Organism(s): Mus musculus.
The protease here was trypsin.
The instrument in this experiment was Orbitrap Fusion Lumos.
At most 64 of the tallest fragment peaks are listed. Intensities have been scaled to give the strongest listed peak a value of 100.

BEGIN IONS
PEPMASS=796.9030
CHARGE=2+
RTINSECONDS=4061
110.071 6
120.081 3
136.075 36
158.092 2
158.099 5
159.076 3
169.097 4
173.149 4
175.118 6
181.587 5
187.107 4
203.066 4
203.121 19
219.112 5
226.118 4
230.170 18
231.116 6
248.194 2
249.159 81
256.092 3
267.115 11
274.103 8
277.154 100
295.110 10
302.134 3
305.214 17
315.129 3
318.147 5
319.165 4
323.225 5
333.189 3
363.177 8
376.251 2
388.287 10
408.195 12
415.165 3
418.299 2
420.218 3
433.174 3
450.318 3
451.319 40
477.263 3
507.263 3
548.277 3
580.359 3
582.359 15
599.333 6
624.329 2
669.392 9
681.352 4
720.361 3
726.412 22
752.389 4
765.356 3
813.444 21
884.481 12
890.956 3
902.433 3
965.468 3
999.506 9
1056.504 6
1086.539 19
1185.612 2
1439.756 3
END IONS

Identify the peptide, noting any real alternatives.
1. LYMVSDASGSMK[TMTpro]	0.99

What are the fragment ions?
ion	m/z
Y immonium	136.075
int AS	159.076
int VS-H2O	169.097
int VS	187.107
int SD	203.066
int MV-CO	203.121
int MV	231.116
a2	249.159
int SDA-H2O	256.092
int YM-CO	267.115
int SDA	274.103
b2	277.154
int YM	295.110
int VSD	302.134
intact tag	305.214
int MVS	318.147
b3	408.195
int MVSD	433.174
y1	451.319
b4	507.263
y2	582.359
y3	669.392
y4	726.412
y5	813.444
y6	884.481
y7	999.506
y8	1086.539
y9	1185.612